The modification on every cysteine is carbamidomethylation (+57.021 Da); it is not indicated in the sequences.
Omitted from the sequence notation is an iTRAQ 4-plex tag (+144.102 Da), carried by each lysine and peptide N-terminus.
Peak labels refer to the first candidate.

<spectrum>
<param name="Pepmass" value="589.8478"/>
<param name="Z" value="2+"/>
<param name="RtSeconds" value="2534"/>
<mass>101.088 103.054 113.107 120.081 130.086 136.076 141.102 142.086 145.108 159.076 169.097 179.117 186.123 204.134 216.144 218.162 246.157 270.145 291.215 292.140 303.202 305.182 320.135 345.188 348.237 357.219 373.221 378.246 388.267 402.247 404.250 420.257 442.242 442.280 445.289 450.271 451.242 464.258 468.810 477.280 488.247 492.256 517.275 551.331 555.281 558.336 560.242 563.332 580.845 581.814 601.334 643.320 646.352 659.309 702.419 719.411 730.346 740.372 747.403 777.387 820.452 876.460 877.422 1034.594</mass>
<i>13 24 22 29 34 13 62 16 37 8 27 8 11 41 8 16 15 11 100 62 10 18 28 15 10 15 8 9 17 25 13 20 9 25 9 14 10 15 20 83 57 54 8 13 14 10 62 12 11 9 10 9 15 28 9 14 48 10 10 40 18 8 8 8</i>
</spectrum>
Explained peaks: 291.215 (y1) | 420.257 (y2) | 477.280 (y3) | 719.411 (y5) | 820.452 (y6) | 246.157 (b1) | 702.419 (b5) | 402.247 (y2-H2O) | 442.280 (b3-H2O) | 218.162 (a1) | 580.845 (precursor-H2O^2) | 145.108 (whole tag)
Proposed sequence: TITELGEK, 99%
Chemical formula: C46[13C]6H91N11[15N]2O17; Cleavages seen: 6 of 7; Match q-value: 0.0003; Source protein: Dihydrolipoyllysine-residue succinyltransferase component of 2-oxoglutarate dehydrogenase complex, mitochondrial (DLST, P36957); Protein positions: 346-353; Species: Homo sapiens; Neutral mass: 1177.681 Da; Residues whose order the peaks leave open: E4-L5

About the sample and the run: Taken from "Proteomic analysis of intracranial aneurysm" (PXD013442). The sample was prepared from Homo sapiens. Sample details: material: brain vessel tissue; groups in itraq mix: control and three intracranial aneurysm subgroups (pooled). Digestion was done with trypsin. Setup: LTQ Orbitrap, HCD.